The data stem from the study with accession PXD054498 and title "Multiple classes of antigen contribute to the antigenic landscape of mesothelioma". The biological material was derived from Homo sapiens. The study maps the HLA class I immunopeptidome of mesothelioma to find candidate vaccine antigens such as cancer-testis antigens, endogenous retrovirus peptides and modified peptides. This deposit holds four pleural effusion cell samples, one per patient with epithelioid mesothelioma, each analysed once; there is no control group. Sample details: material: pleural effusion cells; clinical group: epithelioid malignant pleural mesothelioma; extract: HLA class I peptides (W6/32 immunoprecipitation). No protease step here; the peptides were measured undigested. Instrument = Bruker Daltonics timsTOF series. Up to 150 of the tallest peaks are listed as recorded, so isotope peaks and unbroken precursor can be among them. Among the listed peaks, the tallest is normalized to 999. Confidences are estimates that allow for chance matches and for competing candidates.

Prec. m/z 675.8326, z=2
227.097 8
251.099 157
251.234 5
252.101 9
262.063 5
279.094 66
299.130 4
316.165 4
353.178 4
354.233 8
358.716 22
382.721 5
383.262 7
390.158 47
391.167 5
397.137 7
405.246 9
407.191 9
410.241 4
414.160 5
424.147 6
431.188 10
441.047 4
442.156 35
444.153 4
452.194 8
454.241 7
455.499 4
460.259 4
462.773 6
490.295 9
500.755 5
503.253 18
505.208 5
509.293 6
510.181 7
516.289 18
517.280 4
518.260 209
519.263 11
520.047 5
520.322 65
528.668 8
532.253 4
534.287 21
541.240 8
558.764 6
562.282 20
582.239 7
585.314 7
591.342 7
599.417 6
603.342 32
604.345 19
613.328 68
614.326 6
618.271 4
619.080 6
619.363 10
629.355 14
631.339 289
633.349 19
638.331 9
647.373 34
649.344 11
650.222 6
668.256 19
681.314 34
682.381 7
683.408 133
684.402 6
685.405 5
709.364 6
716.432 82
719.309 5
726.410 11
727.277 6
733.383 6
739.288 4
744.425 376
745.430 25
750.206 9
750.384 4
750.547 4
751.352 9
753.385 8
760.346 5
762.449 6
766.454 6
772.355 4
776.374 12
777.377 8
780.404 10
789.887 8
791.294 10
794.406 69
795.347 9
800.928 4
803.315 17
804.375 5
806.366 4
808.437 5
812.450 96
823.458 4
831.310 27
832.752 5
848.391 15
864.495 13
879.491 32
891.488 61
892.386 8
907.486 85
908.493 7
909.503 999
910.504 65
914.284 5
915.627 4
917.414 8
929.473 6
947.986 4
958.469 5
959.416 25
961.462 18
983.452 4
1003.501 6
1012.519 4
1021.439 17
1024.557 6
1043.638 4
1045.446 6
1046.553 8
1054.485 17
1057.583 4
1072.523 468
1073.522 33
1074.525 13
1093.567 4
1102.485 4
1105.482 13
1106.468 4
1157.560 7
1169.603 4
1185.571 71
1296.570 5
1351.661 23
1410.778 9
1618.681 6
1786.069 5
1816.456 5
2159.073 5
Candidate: DYYPEYKLLF
Estimated confidence: 99%
Chemical formula: C68H91N11O18 | Matched intensity: 61% | Backbone bonds with an ion: 7 of 9 | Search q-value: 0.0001 | Protein: V-type proton ATPase subunit d 1 (ATP6V0D1, P61421) | Location: 269-278 | Protein's organism: Homo sapiens | Neutral mass: 1349.651 Da
Peak annotations: 909.50 y7+, 744.43 int PEYKLL, 631.34 int PEYKL, 518.26 int PEYK, 251.10 a2+, 683.41 y5+, 812.45 y6+, 1185.57 b9+, 279.09 b2+, 910.50 y7+ 13C, 891.49 y7-H2O+, 390.16 int YPE, 442.16 b3+, 831.31 b6+, 745.43 int PEYKLL 13C, 959.42 b7+, 534.29 int EYKL, 668.26 b5+, 1054.49 b8-H2O+, 803.32 a6+, 519.26 int PEYK 13C, 252.10 a2+ 13C, 405.25 int YKL, 227.10 int PE, 684.40 y5+ 13C, 650.22 b5-H2O+, 424.15 b3-H2O+, 414.16 a3+, 685.41 y5+ 13C2, 391.17 int YPE 13C